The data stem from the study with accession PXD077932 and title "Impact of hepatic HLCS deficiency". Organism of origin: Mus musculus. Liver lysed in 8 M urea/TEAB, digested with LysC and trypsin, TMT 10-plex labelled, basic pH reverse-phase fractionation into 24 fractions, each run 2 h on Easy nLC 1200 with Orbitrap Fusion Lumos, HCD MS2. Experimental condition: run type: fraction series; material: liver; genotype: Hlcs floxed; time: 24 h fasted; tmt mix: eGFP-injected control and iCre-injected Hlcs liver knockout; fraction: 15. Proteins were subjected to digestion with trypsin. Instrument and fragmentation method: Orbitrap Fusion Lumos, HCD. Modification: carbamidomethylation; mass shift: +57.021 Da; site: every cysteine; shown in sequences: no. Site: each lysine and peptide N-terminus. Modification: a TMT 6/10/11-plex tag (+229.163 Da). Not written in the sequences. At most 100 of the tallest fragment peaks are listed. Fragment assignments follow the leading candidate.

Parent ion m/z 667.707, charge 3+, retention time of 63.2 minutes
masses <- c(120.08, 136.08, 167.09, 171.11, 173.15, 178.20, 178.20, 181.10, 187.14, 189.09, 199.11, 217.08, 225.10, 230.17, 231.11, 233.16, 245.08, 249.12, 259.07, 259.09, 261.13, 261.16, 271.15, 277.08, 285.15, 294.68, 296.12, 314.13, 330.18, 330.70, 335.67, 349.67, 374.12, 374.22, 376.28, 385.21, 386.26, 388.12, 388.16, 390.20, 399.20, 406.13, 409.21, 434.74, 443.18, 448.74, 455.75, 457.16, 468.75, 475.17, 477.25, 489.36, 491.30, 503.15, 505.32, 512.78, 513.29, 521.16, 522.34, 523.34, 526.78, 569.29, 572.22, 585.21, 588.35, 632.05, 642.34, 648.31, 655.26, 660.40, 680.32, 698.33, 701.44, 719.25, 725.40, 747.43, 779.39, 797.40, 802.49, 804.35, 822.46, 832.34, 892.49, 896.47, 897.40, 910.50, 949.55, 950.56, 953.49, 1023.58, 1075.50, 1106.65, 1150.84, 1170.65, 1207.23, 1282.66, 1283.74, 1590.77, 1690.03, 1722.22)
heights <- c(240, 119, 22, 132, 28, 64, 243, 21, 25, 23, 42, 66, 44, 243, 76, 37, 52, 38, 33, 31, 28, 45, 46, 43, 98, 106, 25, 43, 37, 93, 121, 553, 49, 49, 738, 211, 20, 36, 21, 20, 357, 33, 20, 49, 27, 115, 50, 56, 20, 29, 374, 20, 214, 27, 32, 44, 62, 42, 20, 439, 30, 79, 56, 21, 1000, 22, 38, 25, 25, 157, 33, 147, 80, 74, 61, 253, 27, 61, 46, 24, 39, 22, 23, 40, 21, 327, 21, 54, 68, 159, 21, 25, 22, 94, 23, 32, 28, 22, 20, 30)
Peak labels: 588.35 y3; 376.28 y1; 349.67 b4²⁺; 477.25 b7²⁺; 399.20 b5²⁺; 230.17 whole tag; 120.08 imm(F); 491.30 y2; 385.21 EVVG internal; 698.33 b4; 448.74 b6²⁺; 294.68 y3²⁺; 285.15 b3²⁺; 701.44 y4; 569.29 b3; 231.11 FT-H2O internal; 953.49 b7; 797.40 b5; 802.49 y5; 896.47 b6; 249.12 FT internal; 680.32 b4-H2O; 1282.66 b10-H2O; 526.78 b8²⁺; 779.39 b5-H2O; 949.55 y6; 390.20 b5-H2O²⁺
Rank 1: EGH(+15.99)EVVGVFTIPDK
How sure: 0.70
Also possible: -
Precursor neutral mass: 2000.099 Da